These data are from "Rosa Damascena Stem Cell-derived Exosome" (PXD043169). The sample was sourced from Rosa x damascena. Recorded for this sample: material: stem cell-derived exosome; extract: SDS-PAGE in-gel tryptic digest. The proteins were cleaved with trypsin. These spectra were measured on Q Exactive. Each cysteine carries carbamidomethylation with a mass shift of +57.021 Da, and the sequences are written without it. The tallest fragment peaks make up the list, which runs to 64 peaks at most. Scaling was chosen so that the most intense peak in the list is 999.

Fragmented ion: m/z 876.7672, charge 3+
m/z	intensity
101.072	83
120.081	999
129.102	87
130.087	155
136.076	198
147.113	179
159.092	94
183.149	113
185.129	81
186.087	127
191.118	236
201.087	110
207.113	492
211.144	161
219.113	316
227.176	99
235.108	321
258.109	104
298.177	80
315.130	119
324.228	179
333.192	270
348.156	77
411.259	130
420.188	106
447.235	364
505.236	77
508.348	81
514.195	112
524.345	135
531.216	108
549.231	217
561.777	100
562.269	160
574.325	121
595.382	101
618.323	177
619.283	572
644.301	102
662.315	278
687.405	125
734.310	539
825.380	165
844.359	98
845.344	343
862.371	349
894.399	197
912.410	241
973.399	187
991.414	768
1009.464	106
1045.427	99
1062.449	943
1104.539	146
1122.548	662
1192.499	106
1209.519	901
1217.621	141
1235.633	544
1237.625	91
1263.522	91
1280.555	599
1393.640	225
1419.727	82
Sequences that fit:
1. SFGQEIYSPLLLAFAEQDGDNWK 0.90
Theoretical neutral mass: 2627.2544 Da
Error: +9.7 ppm
Explained intensity: 92%
Source protein: Putative alpha-mannosidase (RchiOBHm_Chr2g0176471, A0A2P6S6P1)
Protein positions: 429-451
Annotation: y1 147.113; y2 333.192; y3 447.235; y5 619.283; y6 734.310; y7 862.371; y8 991.414; y9 1062.449; y10 1209.519; y11 1280.555; y12 1393.640; b2 235.108; b4 420.188; b5 549.231; b6 662.315; b7 825.380; b8 912.410; b9 1009.464; b10 1122.548; b11 1235.633; y1-H2O 129.102; y1-NH3 130.087; y7-H2O 844.359; y7-NH3 845.344; y8-H2O 973.399; y9-NH3 1045.427; y10-NH3 1192.499; y11-NH3 1263.522; b5-H2O 531.216; b6-H2O 644.301; b8-H2O 894.399; b10-H2O 1104.539; b11-H2O 1217.621; a2 207.113; internal PL-CO 183.149; internal LA 185.129; internal GQ 186.087; internal AF-CO 191.118; internal AE 201.087; internal PL 211.144; internal AF 219.113; internal LL 227.176; internal QE 258.109; internal SPL 298.177; internal GQE 315.130; internal PLL 324.228; internal YSP 348.156; internal SPLL 411.259; internal PLLLA 508.348; imm(Q) 101.072; imm(F) 120.081; imm(Y) 136.076; imm(W) 159.092